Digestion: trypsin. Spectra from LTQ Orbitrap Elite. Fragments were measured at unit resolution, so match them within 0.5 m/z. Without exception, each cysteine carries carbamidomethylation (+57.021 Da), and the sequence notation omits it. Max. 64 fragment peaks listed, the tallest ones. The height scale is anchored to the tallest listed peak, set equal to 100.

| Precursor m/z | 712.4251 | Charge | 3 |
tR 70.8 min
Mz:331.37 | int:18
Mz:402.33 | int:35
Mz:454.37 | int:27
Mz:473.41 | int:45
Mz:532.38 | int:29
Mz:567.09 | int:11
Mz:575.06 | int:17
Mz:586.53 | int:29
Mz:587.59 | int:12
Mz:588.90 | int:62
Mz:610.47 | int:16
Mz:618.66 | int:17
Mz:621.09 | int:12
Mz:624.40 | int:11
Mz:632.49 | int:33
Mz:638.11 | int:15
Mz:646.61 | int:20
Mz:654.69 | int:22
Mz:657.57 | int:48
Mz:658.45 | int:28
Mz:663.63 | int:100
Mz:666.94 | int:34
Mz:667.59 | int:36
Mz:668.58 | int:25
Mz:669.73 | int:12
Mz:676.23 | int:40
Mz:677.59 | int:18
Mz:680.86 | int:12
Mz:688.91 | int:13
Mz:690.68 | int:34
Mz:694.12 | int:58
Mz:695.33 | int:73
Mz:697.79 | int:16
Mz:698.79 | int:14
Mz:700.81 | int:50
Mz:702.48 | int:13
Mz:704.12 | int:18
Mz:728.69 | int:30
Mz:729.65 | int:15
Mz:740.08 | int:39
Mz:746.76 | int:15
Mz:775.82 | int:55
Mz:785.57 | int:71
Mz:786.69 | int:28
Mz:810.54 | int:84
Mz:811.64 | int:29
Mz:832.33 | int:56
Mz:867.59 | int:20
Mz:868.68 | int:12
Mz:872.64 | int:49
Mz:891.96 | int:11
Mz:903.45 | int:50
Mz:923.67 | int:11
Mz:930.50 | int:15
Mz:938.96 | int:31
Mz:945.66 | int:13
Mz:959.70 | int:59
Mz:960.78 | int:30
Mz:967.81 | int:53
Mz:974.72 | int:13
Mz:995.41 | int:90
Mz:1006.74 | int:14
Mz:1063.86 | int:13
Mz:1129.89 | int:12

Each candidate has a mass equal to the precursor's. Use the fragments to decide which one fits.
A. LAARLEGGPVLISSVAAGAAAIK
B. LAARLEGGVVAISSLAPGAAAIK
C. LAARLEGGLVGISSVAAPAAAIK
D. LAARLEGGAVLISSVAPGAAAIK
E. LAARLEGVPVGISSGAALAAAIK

E
Matched b and y ions stand at 11 for A, 11 for B, 10 for C, 11 for D and 28 for E.

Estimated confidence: high, 99%
What each peak is:
ion	m/z
y(3)	331.37
y(4)	402.33
b(9)^2+	454.37
y(5)	473.41
b(11)^2+	532.38
y(6)	586.53
y(6) 13C	587.59
b(12)^2+	588.90
b(13)^2+	632.49
y(7)	657.57
y(15)^2+	663.63
b(14)^2+	676.23
y(8)	728.69
y(8) 13C	729.65
b(16)^2+	740.08
b(17)^2+	775.82
y(9)	785.57
y(9) 13C	786.69
b(8)	810.54
b(8) 13C	811.64
b(18)^2+	832.33
b(19)^2+	867.59
y(10)	872.64
b(20)^2+	903.45
b(21)^2+	938.96
y(11)	959.70
y(11) 13C	960.78
b(22)^2+	995.41
b(10)	1006.74
b(11)	1063.86
y(13)	1129.89